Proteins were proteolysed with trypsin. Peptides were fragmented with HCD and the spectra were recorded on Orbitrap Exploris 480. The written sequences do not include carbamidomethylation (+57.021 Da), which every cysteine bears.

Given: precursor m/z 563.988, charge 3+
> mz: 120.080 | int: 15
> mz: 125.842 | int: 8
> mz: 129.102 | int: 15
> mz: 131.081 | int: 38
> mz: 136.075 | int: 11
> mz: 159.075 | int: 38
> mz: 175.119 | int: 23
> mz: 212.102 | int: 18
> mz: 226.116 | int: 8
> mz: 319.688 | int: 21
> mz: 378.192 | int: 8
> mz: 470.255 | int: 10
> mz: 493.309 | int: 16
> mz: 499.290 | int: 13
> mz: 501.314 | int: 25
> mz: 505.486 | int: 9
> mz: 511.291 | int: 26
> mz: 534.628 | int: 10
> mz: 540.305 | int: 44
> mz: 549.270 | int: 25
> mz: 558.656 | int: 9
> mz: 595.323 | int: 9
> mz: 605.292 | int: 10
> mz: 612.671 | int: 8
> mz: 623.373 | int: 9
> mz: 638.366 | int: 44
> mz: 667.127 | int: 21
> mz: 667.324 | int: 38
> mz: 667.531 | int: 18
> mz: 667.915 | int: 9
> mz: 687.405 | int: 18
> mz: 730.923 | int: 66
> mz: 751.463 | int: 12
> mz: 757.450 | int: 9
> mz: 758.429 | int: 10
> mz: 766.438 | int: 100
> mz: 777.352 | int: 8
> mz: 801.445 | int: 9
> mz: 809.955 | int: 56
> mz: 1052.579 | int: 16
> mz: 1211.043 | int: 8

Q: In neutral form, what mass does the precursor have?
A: 1688.942 Da, which is the difference m/z − 1.00728 multiplied by 3.

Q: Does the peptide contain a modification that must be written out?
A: No modification to report.

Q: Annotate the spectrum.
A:
175.119 y1 +R
501.314 y4 +QVV
638.366 y5 +H
319.688 y5++
751.463 y6 +I
623.373 y10++
687.405 y11++ +Q
730.923 y12++ +S
766.438 y13++ +A
809.955 y14++ +S
540.305 y14+++
159.075 b2 +AS
470.255 b9++
1052.579 b10 +I
595.323 b11++ +H
758.429 b14++ +QVV
757.450 y13-H2O++
801.445 y14-NH3++
212.102 b3-H2O
131.081 a2
226.116 internal-PQ

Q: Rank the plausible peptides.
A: ASASQRPQLIHQVVR
Confidence in the match: 99%